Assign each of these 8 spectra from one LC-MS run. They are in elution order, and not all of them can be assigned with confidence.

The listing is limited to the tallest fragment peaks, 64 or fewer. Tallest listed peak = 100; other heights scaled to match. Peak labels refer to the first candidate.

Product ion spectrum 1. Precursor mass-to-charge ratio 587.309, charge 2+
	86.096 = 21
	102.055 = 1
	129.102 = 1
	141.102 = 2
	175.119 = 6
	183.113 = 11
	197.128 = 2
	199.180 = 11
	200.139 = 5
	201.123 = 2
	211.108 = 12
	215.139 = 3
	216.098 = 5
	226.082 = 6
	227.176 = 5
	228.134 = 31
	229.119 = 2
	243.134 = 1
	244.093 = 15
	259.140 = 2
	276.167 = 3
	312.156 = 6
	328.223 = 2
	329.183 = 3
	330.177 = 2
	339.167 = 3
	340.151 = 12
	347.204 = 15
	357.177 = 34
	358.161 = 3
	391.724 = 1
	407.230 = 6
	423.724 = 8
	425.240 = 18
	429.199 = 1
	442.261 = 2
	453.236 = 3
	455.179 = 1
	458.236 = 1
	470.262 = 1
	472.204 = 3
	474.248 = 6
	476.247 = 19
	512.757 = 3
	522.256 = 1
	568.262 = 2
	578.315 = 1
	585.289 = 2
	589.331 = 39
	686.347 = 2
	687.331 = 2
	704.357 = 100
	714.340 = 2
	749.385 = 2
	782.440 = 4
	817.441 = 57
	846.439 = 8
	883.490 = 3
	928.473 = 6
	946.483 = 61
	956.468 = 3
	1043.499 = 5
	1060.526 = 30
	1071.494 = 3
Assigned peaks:
y1 +R: 175.12
y2 +T: 276.17
y3 +A: 347.20
y4 +E: 476.25
y5 +L: 589.33
y6 +D: 704.36
y7 +I: 817.44
y8 +E: 946.48
y9 +N: 1060.53
b2 +IN: 228.13
b3 +E: 357.18
b4 +I: 470.26
b5 +D: 585.29
y2-NH3: 259.14
y3-NH3: 330.18
y4-H2O: 458.24
y6-H2O: 686.35
y6-NH3: 687.33
y8-H2O: 928.47
y9-NH3: 1043.50
y9-NH3 2+: 522.26
b2-NH3: 211.11
b3-H2O: 339.17
b3-NH3: 340.15
b4-NH3: 453.24
b5-NH3: 568.26
a2: 200.14
a3: 329.18
int. ID-CO: 201.12
int. EI-CO: 215.14
int. NE-CO: 216.10
int. NE-H2O: 226.08
int. ID: 229.12
int. EI: 243.13
int. NE: 244.09
int. EID: 358.16
int. DLEA: 429.20
int. NEID: 472.20
immonium L/I: 86.10
immonium E: 102.06
Match: INEIDLEATR - 0.99
Modified residues: none | Chemical formula: C49H84N14O19 | Bond coverage: 9 of 9 | Residues the ladder does not order: none

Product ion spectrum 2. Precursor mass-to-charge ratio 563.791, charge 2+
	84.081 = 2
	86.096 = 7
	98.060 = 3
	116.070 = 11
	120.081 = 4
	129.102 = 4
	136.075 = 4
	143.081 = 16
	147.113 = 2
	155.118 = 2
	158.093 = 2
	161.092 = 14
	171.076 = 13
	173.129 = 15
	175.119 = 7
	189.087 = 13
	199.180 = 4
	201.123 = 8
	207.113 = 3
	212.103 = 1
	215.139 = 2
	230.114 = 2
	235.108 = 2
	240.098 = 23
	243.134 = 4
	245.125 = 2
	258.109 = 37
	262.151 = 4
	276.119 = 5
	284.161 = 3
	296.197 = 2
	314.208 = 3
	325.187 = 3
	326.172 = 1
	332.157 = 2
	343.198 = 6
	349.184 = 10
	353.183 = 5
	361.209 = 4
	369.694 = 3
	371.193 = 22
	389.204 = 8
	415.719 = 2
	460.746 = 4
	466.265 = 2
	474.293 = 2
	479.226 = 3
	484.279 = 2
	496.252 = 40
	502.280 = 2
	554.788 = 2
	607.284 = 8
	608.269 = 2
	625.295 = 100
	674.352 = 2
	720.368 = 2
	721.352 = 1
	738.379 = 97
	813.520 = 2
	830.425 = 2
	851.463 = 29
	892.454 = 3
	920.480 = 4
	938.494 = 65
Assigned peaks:
y1 +R: 175.12
y2 +S: 262.15
y3 +S: 349.18
y4 +F: 496.25
y5 +E: 625.30
y6 +I: 738.38
y6 2+: 369.69
y7 +L: 851.46
y8 +S: 938.49
b2 +ST: 189.09
b3 +S: 276.12
b4 +L: 389.20
y1-NH3: 158.09
y2-NH3: 245.13
y3-NH3: 332.16
y4-NH3: 479.23
y5-H2O: 607.28
y5-NH3: 608.27
y6-H2O: 720.37
y6-NH3: 721.35
y8-H2O: 920.48
y8-H2O 2+: 460.75
b2-H2O: 171.08
b3-H2O: 258.11
b4-H2O: 371.19
b5-H2O: 484.28
a2: 161.09
a4: 361.21
p-H2O 2+: 554.79
int. SL-CO: 173.13
int. SL: 201.12
int. FS-CO: 207.11
int. IE-CO: 215.14
int. FS: 235.11
int. IE: 243.13
int. SLI-H2O: 296.20
int. SLI: 314.21
immonium L/I: 86.10
immonium F: 120.08
Match: STSLIEFSSR - 0.99
Modified residues: none | Chemical formula: C48H79N13O18 | Bond coverage: 8 of 9 | Residues the ladder does not order: S1-T2

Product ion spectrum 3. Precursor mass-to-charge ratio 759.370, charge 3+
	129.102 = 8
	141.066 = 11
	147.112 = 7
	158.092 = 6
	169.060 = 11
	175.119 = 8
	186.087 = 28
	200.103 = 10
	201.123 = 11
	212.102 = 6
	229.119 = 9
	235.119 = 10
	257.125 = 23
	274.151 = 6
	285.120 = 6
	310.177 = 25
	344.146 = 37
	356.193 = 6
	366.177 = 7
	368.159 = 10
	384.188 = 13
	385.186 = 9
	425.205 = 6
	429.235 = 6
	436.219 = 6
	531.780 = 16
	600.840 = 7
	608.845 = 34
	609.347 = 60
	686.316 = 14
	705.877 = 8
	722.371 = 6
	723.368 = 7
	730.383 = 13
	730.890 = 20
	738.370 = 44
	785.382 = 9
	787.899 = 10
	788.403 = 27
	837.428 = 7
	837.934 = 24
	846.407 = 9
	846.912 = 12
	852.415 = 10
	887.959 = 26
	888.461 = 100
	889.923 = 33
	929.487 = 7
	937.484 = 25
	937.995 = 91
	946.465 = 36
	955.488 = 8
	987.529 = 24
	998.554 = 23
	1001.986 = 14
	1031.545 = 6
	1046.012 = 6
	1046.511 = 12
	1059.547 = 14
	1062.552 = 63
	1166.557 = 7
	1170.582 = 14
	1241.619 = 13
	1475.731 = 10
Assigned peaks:
y1 +K: 147.11
y2 +Y: 310.18
y3 +D: 425.21
y5 +NF: 686.32
y6 +V: 785.38
y8 +GI: 955.49
y10 +SQ: 1170.58
y11 +A: 1241.62
y13 +PH: 1475.73
y13 2+: 738.37
y15 2+ +SE: 846.41
y16 2+ +S: 889.92
y17 2+ +L: 946.47
y19 2+ +AQ: 1046.01
b2 +AN: 186.09
b3 +A: 257.13
b4 +Q: 385.19
y1-H2O: 129.10
y6-H2O 2+: 384.19
y8-H2O: 937.48
y18-NH3 2+: 1001.99
b2-NH3: 169.06
b4-NH3: 368.16
a2: 158.09
y15 2+ isotope: 846.91
y19 2+ isotope: 1046.51
Match: ANAQLSSEPHASQGIVNFDYK - 0.99
Modified residues: none | Chemical formula: C99H150N28O34 | Bond coverage: 14 of 20 | Residues the ladder does not order: A1-N2, S7-E8, P9-H10, S12-Q13, G14-I15, N17-F18

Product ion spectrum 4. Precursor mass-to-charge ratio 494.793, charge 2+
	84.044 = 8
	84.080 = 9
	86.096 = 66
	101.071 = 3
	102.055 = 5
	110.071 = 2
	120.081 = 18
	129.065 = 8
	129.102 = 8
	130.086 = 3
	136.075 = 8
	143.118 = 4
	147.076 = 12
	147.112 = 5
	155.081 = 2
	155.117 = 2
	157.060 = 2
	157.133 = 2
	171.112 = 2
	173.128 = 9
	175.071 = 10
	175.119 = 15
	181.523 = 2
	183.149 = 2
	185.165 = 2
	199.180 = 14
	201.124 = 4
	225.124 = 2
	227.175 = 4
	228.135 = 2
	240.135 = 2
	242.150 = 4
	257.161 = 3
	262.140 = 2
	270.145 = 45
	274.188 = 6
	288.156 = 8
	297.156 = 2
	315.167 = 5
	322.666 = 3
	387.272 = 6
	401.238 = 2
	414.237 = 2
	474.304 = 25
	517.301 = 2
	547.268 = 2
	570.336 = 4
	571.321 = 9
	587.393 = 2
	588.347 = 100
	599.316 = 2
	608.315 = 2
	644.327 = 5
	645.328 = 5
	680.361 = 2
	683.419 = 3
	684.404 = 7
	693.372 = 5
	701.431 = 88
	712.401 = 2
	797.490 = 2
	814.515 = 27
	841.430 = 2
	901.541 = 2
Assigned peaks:
y1 +R: 175.12
y2 +V: 274.19
y3 +I: 387.27
y4 +S: 474.30
y5 +N: 588.35
y6 +L: 701.43
y7 +L: 814.52
y8 +S: 901.54
b2 +SS: 175.07
b3 +L: 288.16
b4 +L: 401.24
y2-NH3: 257.16
y5-H2O: 570.34
y5-NH3: 571.32
y6-H2O: 683.42
y6-NH3: 684.40
y7-NH3: 797.49
b2-H2O: 157.06
b3-H2O: 270.15
a2: 147.08
int. SL-CO: 173.13
int. LL-CO: 199.18
int. SL: 201.12
int. LL: 227.18
int. LN: 228.14
int. LNS-H2O: 297.16
int. LNS: 315.17
int. NSIV: 414.24
immonium L/I: 86.10
Match: SSLLNSIVR - 0.80; alternatively SSLINSLVR - 0.15
Leucine and isoleucine cannot be told apart here.

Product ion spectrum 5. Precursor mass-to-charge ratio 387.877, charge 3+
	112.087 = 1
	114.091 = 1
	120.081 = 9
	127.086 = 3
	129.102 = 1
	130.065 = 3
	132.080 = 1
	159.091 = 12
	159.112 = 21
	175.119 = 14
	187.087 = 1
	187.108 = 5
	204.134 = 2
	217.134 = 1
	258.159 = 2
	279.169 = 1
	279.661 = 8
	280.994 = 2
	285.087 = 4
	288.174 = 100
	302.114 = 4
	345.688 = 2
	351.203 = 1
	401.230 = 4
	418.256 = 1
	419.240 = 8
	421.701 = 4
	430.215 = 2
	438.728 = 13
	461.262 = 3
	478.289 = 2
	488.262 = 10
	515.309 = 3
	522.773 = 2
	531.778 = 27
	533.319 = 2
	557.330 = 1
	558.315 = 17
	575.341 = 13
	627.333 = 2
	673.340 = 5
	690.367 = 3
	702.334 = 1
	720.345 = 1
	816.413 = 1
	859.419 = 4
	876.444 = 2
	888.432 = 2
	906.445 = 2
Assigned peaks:
y1 +R: 175.12
y3 +FR: 478.29
y4 +P: 575.34
y4 2+: 288.17
y5 +D: 690.37
y5 2+: 345.69
y6 +W: 876.44
y6 2+: 438.73
y7 2+ +V: 488.26
y8 2+ +S: 531.78
b2 +VS: 187.11
y3-NH3: 461.26
y4-H2O: 557.33
y4-NH3: 558.32
y4-NH3 2+: 279.66
y5-NH3: 673.34
y6-NH3: 859.42
y6-NH3 2+: 430.22
y8-H2O 2+: 522.77
a2: 159.11
int. WD: 302.11
int. PFR: 401.23
immonium R-NH3: 112.09
immonium F: 120.08
immonium W: 159.09
Match: VSVWDPFRR - 0.99
Modified residues: none | Chemical formula: C54H80N16O13 | Bond coverage: 7 of 8 | Residues the ladder does not order: F7-R8

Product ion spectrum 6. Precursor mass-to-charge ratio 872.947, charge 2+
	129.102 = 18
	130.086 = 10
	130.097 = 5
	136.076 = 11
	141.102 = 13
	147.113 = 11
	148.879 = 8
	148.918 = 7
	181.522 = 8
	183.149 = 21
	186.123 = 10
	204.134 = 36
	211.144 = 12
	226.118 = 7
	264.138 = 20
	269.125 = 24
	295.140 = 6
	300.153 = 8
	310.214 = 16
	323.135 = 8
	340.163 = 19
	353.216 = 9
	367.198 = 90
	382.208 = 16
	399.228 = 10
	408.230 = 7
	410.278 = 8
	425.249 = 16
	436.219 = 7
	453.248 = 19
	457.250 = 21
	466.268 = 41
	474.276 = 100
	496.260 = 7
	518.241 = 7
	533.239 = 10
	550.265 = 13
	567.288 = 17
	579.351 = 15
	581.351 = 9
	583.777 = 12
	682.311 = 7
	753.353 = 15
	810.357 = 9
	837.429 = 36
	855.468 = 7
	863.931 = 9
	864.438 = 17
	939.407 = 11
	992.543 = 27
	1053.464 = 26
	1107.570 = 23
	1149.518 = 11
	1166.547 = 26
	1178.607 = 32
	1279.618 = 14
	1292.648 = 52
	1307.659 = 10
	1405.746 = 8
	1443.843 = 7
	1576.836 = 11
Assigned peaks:
y1 +K: 147.11
y2 +G: 204.13
y3 +Y: 367.20
y4 +V: 466.27
y5 +L: 579.35
y9: 992.54
y10 +D: 1107.57
y11 +A: 1178.61
y12 +N: 1292.65
y13 +L: 1405.75
y16 2+ +PGN: 837.43
b3 +APG: 226.12
b4 +N: 340.16
b5 +L: 453.25
b6 +N: 567.29
b8 +AD: 753.35
b11 +GEN: 1053.46
b12 +L: 1166.55
b13 +L: 1279.62
y1-H2O: 129.10
y1-NH3: 130.09
y2-H2O: 186.12
b4-NH3: 323.14
b5-NH3: 436.22
b6-NH3: 550.27
b12-NH3: 1149.52
a2: 141.10
a5: 425.25
p-NH3 2+: 864.44
int. PGN: 269.13
int. PGNL: 382.21
immonium Y: 136.08
Match: APGNLNADGENLLVYGK - 0.99
Modified residues: none | Chemical formula: C76H121N21O26 | Bond coverage: 13 of 16 | Residues the ladder does not order: P2-G3, G9-N11

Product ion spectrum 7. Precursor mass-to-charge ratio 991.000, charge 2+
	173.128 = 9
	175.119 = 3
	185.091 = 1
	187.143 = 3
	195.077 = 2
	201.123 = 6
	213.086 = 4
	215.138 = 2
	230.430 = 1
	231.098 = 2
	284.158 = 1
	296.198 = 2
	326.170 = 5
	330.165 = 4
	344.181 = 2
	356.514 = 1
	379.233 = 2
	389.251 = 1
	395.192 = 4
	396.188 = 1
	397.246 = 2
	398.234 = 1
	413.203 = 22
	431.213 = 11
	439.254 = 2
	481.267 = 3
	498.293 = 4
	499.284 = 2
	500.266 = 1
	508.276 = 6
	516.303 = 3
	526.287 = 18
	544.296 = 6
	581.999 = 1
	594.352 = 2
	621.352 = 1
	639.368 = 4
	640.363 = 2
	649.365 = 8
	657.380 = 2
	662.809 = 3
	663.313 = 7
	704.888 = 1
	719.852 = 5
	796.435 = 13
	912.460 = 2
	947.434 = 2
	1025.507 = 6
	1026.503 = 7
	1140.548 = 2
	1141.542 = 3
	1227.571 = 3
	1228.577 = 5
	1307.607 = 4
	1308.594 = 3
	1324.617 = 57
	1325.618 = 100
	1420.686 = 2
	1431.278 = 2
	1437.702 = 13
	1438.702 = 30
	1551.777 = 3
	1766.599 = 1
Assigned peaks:
y1 +R: 175.12
y3 +TI: 389.25
y5 +PY: 649.37
y6 +F: 796.44
y8 +ND: 1025.51
y10 +SD: 1227.57
y11 +P: 1324.62
y11 2+: 662.81
y12 +L: 1437.70
b2 +SL: 201.12
b3 +E: 330.17
b4 +T: 431.21
b5 +I: 544.30
b6 +L: 657.38
y12-NH3: 1420.69
b4-H2O: 413.20
b5-H2O: 526.29
b6-H2O: 639.37
a2: 173.13
a5: 516.30
int. PS: 185.09
int. TI-CO: 187.14
int. ET-H2O: 213.09
int. TI: 215.14
int. ET: 231.10
int. LET-H2O: 326.17
int. LET: 344.18
y8 isotope: 1026.50
Match: SLETILPSDNDFPYTIR - 0.99
Modified residues: none | Chemical formula: C89H137N21O30 | Bond coverage: 11 of 16 | Residues the ladder does not order: S1-L2, S8-D9, N10-D11, P13-Y14, T15-I16

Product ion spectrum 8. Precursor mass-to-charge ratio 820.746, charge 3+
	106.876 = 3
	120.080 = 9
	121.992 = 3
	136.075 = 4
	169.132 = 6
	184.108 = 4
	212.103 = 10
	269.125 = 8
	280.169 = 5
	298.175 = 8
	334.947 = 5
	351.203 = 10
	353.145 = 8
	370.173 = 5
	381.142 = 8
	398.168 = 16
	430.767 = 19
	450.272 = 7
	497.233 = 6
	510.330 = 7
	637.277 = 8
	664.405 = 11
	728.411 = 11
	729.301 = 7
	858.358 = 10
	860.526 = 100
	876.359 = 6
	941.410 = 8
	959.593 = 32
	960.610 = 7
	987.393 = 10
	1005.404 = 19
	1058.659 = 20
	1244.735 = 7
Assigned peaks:
y3 +GFK: 351.20
y4 +V: 450.27
y6 +TI: 664.41
y8 +PV: 860.53
y8 2+: 430.77
y9 +V: 959.59
y10 +V: 1058.66
y12 +GE: 1244.74
y14 2+ +PN: 728.41
b6: 729.30
b7 +F: 876.36
b8 +E: 1005.40
b7-H2O: 858.36
b8-CH4SO: 941.41
b8-H2O: 987.39
int. PN-CO: 184.11
int. PN: 212.10
int. PNG: 269.13
int. PVT: 298.18
int. EPNG: 398.17
int. PNGEV: 497.23
int. PVTIV: 510.33
immonium F: 120.08
immonium Y: 136.08
Match: LGM[+15.9949]M[+15.9949]TYFEPNGEVVPVTIVGFK - 0.90
Modified residues: oxidation on M3 and oxidation on M4 | Chemical formula: C113H174N24O33S2 | Bond coverage: 10 of 21 | Residues the ladder does not order: L1-Y6, P9-N10, G11-E12, P15-V16, T17-I18, G20-K22

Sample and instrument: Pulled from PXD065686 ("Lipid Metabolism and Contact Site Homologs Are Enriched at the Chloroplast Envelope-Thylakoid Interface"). Taxon: Lathyrus oleraceus. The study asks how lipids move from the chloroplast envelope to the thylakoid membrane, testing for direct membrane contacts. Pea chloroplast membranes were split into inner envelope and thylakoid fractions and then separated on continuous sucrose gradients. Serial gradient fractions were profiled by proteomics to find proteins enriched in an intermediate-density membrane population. Sample conditions: material: chloroplast membrane fraction; extract: sucrose gradient membrane fraction, in-gel tryptic digest. Cleaved with trypsin. Acquisition was done on Orbitrap Eclipse.